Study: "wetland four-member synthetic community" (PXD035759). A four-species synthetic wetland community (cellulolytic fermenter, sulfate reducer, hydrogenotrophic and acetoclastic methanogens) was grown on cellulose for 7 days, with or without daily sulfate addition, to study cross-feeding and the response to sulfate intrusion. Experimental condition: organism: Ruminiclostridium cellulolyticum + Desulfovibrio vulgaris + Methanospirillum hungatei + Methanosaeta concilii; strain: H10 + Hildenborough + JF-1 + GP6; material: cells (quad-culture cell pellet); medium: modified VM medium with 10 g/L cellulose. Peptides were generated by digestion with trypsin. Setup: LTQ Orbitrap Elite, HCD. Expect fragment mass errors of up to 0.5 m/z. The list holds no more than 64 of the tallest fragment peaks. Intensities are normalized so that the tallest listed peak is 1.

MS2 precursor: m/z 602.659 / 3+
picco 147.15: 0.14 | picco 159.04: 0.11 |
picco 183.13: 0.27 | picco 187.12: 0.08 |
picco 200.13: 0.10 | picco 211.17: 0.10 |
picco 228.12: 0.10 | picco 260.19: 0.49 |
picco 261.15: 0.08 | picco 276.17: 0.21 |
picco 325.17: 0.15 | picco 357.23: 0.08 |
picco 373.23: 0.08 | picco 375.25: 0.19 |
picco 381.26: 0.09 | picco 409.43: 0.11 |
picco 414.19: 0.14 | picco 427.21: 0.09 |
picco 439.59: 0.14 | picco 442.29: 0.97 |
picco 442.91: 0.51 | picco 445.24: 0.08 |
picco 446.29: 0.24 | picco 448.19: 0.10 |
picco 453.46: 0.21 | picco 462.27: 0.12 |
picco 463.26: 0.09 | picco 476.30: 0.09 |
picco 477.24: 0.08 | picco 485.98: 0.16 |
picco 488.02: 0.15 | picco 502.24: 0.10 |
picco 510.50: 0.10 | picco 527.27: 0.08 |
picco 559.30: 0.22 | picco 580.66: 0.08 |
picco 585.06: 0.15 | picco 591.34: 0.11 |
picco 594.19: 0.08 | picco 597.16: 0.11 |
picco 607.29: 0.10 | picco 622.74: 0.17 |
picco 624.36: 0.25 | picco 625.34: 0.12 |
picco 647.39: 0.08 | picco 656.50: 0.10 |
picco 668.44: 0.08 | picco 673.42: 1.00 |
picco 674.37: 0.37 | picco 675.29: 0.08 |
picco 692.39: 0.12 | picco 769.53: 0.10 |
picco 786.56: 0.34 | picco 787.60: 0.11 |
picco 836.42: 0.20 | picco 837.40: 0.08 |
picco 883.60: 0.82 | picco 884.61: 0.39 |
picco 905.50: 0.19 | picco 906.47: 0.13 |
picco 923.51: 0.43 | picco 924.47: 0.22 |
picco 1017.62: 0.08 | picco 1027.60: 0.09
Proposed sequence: FKVTN(+0.98)TSGSPINLADLK
Reliability: 95%
Share of listed intensity explained: 63%
Bond coverage: 13 of 16
Protein match: Cellulosome anchoring protein cohesin region (Ccel_0728, B8I7V0)
Observed mass: 1804.955 Da
Order taken from the database: F1-K2, V3-T4, A14-D15
Marked peaks: 147.15 y1; 260.19 y2; 446.29 y4; 559.30 y5; 673.42 y6; 786.56 y7; 883.60 y8; 442.29 y8^2+; 485.98 y9^2+; 1027.60 y10; 276.17 b2; 476.30 b4; 591.34 b5; 692.39 b6; 836.42 b8; 923.51 b9; 462.27 b9^2+; 624.36 b12^2+; 905.50 b9-18; 375.25 y3 or b3; 674.37 y6 isotope; 787.60 y7 isotope; 837.40 b8 isotope; 884.61 y8 isotope; 906.47 b9-18 isotope; 924.47 b9 isotope